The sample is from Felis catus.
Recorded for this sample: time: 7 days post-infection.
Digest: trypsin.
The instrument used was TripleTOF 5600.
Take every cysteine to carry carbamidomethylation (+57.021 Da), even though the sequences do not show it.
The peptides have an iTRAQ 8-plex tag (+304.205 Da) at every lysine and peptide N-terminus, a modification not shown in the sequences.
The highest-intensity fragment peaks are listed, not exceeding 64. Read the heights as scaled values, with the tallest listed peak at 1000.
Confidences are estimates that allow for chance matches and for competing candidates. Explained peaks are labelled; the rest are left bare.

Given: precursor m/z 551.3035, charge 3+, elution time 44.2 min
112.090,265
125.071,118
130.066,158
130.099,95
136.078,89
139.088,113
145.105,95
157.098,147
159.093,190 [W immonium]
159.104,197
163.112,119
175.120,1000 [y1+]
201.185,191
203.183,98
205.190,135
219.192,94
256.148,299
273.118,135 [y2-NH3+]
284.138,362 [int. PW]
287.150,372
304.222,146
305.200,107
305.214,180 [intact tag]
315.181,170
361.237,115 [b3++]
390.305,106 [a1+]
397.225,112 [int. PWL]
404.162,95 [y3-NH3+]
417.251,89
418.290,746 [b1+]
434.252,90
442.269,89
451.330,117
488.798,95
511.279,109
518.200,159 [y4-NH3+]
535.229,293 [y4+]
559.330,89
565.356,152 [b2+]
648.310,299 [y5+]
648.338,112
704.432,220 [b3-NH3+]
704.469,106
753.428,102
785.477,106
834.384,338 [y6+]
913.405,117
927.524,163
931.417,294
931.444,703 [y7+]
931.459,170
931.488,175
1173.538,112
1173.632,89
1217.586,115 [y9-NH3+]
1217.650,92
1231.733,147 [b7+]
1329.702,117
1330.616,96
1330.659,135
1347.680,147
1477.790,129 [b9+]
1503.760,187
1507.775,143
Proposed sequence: LFRPWLNMDR, probability 0.99
Calculated monoisotopic mass: 1650.8971 Da
Explained intensity: 48%
Bonds covered: 8 of 9
Protein: Branched-chain-amino-acid aminotransferase (BCAT2, A0ABI8AA92)
Location: 137-146
Organism: Felis catus
Measured neutral mass: 1650.889 Da